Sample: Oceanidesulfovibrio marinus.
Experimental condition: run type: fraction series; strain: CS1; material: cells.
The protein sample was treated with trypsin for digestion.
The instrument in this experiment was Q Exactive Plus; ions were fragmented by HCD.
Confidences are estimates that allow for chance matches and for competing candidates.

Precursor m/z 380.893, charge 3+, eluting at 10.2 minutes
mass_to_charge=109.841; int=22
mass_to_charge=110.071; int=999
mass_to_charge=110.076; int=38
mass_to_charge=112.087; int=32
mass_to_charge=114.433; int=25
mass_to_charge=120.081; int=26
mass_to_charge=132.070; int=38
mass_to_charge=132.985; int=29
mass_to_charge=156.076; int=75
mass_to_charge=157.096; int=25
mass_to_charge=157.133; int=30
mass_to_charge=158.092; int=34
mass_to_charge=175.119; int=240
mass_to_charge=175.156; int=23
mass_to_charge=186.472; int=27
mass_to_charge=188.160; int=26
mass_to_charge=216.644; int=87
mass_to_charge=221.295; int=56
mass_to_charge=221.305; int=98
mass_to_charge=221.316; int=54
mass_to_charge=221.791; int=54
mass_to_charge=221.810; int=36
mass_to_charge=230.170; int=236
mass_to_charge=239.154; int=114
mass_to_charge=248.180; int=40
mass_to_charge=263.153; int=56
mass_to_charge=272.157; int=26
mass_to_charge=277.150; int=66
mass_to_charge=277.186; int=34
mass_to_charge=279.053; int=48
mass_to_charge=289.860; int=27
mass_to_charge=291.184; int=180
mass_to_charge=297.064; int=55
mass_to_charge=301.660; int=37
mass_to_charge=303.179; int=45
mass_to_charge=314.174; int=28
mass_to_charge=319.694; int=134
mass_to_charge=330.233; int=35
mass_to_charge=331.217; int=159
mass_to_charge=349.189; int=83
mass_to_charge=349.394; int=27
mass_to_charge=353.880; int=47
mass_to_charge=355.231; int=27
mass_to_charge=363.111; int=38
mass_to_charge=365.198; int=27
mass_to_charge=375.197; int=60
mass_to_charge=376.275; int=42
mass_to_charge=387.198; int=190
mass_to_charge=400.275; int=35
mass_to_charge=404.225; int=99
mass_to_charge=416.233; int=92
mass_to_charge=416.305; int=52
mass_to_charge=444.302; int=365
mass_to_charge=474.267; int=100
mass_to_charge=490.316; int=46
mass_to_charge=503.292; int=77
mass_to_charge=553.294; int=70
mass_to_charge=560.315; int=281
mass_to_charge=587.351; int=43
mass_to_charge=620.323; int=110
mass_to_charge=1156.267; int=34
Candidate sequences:
#1 [TMT6plex]-TLHGVTQR (confidence 0.99)
Modified residues: a TMT 6/10/11-plex tag on the N-terminus; Elemental formula: C46[13C]4H86N15[15N]O14; Monoisotopic mass: 1139.6614 Da; Explained intensity: 60%; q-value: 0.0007
Identified fragments: imm(H) = 110.071 | imm(R-NH3) = 112.087 | internal-GV = 157.096 | y1-NH3 = 158.092 | y1 = 175.119 | intact tag = 230.170 | b3++ = 291.184 | y2 = 303.179 | b4++ = 319.694 | b1 = 331.217 | y6++ = 349.189 | y3-NH3 = 387.198 | y3 = 404.225 | a2 = 416.305 | b2 = 444.302 | y4 = 503.292 | y5 = 560.315